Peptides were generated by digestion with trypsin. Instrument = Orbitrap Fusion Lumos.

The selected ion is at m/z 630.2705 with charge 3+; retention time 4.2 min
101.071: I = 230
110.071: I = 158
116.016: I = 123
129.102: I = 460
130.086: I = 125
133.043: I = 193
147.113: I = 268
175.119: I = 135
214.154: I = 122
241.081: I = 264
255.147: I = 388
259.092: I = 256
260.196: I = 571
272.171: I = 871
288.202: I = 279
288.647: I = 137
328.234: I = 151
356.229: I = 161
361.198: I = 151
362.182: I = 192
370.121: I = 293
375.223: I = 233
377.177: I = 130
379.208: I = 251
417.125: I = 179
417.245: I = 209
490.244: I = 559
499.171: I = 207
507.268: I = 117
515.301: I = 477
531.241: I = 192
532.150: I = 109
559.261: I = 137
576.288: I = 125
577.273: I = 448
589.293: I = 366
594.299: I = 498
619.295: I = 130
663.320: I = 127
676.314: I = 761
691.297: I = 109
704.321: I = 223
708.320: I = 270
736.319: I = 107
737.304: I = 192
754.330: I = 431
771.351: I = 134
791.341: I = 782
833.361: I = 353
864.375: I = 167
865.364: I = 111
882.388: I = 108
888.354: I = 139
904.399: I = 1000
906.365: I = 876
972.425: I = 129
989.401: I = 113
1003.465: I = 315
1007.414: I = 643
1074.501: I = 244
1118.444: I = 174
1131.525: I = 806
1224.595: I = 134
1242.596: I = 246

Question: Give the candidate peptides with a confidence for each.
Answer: {"QLHQSC[+57.0215]QTDDGEDDLK": 0.99}

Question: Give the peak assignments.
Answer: y1 = 147.113 | y2 = 260.196 | y3 = 375.223 | y5 = 619.295 | y6 = 676.314 | y7 = 791.341 | y8 = 906.365 | y9 = 1007.414 | b3 = 379.208 | b4 = 507.268 | b5 = 594.299 | b6 = 754.330 | b7 = 882.388 | y1-H2O = 129.102 | y1-NH3 = 130.086 | y8-H2O = 888.354 | y9-H2O = 989.401 | y10-NH3 = 1118.444 | b3-H2O = 361.198 | b3-NH3 = 362.182 | b5-H2O = 576.288 | b5-NH3 = 577.273 | b5-H2O++ = 288.647 | b6-H2O = 736.319 | b6-NH3 = 737.304 | b7-H2O = 864.375 | b7-NH3 = 865.364 | a1 = 101.071 | a2 = 214.154 | int DDGE = 417.125 | H immonium = 110.071 | C(cam) immonium = 133.043

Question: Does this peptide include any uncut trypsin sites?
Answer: None were missed.

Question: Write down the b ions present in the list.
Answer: b3, b4, b5, b6 and b7.

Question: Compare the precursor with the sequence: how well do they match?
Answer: The mass error is -0.4 ppm, as the calculated m/z is 630.2708.

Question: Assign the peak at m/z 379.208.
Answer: Peak at m/z 379.208, assigned b3: the first 3 residues (QLH), charge 1+.